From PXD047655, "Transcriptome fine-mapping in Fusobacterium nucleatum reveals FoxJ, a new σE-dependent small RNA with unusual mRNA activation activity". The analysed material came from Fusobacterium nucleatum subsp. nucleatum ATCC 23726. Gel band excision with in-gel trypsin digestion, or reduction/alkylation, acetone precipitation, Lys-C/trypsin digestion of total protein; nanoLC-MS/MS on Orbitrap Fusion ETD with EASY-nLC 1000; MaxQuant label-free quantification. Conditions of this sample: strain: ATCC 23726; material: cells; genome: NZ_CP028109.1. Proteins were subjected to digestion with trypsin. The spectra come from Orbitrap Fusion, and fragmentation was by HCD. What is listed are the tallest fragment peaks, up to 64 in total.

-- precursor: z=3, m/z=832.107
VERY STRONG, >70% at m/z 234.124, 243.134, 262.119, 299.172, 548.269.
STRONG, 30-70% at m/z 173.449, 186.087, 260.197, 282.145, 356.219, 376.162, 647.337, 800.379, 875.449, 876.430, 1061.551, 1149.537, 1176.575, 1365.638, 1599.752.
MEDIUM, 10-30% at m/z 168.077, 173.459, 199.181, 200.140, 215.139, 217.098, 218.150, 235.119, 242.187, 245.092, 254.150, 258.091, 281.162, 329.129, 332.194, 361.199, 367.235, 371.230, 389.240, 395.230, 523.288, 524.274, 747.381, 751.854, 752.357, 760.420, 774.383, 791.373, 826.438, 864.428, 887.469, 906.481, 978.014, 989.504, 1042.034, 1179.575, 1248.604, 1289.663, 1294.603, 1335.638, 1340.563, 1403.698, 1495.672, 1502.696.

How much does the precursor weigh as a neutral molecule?
With 1.00728 as the proton mass, (m/z − 1.00728) × 3 = 2493.299 Da.

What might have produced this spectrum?
1. QGILELIKPHADSGETESSIELK	99%

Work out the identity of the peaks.
ion	m/z
b3	299.172
internal ILE	356.219
b2	186.087
y2	260.197
y15	1599.752
y15 2+	800.379
b3-NH3	282.145
y13	1365.638
b4-NH3	395.230
b2-H2O	168.077
y11	1179.575
b5-NH3	524.274
y3	389.240
y12	1294.603
y14 2+ isotope	752.357
y3-H2O	371.230
y2-H2O	242.187
y15-H2O 2+	791.373
b3-H2O	281.162
y16 2+	864.428
b5-H2O	523.288
y14 2+	751.854
y19 2+	1042.034
y8	906.481
y14	1502.696
precursor-NH3 3+	826.438
Another precursor seems to contribute: NFNIDSVDIVSENAK [z=2] - y2 218.150, b2 262.119, y3 332.194, b3 376.162, y5 548.269, y6 647.337, y7 760.420, y8 875.449, y10 1061.551, y11 1176.575, y12 1289.663, y13 1403.698